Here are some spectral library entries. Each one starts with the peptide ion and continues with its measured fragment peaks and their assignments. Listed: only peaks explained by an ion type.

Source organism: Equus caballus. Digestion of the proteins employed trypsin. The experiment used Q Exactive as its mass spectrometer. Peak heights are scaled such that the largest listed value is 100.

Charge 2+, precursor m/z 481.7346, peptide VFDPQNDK
MZ:120.081, I:100, id:immonium F
MZ:601.295, I:66, id:y5
MZ:219.150, I:46, id:a2
MZ:129.103, I:30, id:y1-H2O
MZ:376.184, I:22, id:y3
MZ:455.190, I:13, id:internal-DPQN
MZ:226.119, I:12, id:internal-PQ
MZ:716.323, I:9, id:y6
MZ:147.113, I:9, id:y1
MZ:101.072, I:8, id:immonium Q
MZ:262.140, I:8, id:y2
MZ:301.151, I:7, id:y5 2+
MZ:247.145, I:6, id:b2
MZ:487.215, I:6, id:y4-NH3
MZ:340.162, I:5, id:internal-PQN
MZ:863.391, I:5, id:y7
MZ:130.087, I:5, id:y1-NH3
MZ:263.103, I:5, id:internal-FD
MZ:235.108, I:5, id:internal-FD-CO
MZ:504.242, I:5, id:y4
MZ:341.146, I:4, id:internal-DPQ
MZ:359.157, I:4, id:y3-NH3
MZ:584.269, I:4, id:y5-NH3
MZ:486.232, I:4, id:y4-H2O
MZ:583.284, I:3, id:y5-H2O
MZ:198.124, I:3, id:internal-PQ-CO
MZ:699.300, I:2, id:y6-NH3
Probability correct: 99%

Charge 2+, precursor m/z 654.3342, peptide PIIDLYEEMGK
MZ:183.150, I:100, id:a2
MZ:136.076, I:58, id:immonium Y
MZ:211.145, I:48, id:b2
MZ:129.103, I:33, id:y1-H2O
MZ:147.113, I:22, id:y1
MZ:130.087, I:17, id:y1-NH3
MZ:204.135, I:16, id:y2
MZ:102.056, I:14, id:immonium E
MZ:201.124, I:13, id:internal-ID-CO
MZ:335.175, I:11, id:y3
MZ:439.256, I:11, id:b4
MZ:293.113, I:10, id:internal-YE
MZ:984.436, I:10, id:y8
MZ:229.119, I:8, id:internal-ID
MZ:1097.518, I:8, id:y9
MZ:104.053, I:8, id:immonium M
MZ:342.203, I:7, id:internal-IID
MZ:756.324, I:7, id:y6
MZ:464.220, I:7, id:y4
MZ:186.124, I:7, id:y2-H2O
Probability correct: 99%

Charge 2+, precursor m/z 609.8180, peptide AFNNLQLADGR
MZ:120.081, I:100, id:immonium F
MZ:232.141, I:65, id:y2
MZ:191.118, I:46, id:a2
MZ:659.348, I:27, id:y6
MZ:531.290, I:23, id:y5
MZ:418.205, I:14, id:y4
MZ:101.072, I:13, id:immonium Q
MZ:175.119, I:13, id:y1
MZ:772.434, I:12, id:y7
MZ:219.114, I:12, id:b2
MZ:1000.518, I:11, id:y9
MZ:229.094, I:10, id:internal-NN
MZ:886.476, I:9, id:y8
MZ:347.168, I:9, id:y3
MZ:642.322, I:9, id:y6-NH3
MZ:342.178, I:7, id:internal-NNL
MZ:242.150, I:7, id:internal-LQ
MZ:158.093, I:6, id:y1-NH3
Probability correct: 99%

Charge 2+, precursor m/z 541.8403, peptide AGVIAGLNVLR
MZ:742.458, I:100, id:y7
MZ:671.421, I:76, id:y6
MZ:228.135, I:62, id:b3
MZ:175.119, I:56, id:y1
MZ:855.543, I:40, id:y8
MZ:185.165, I:31, id:internal-VI-CO
MZ:271.177, I:23, id:y2-NH3
MZ:213.160, I:22, id:internal-VI
MZ:370.246, I:18, id:y3-NH3
MZ:501.316, I:11, id:y4
MZ:157.134, I:9, id:internal-IA-CO
MZ:285.156, I:9, id:internal-GLN
MZ:242.150, I:9, id:internal-IAG
MZ:614.400, I:8, id:y5
MZ:185.129, I:8, id:internal-IA
MZ:158.093, I:8, id:y1-NH3
MZ:129.066, I:8, id:b2
MZ:313.224, I:7, id:a4
MZ:341.219, I:7, id:b4
Probability correct: 99%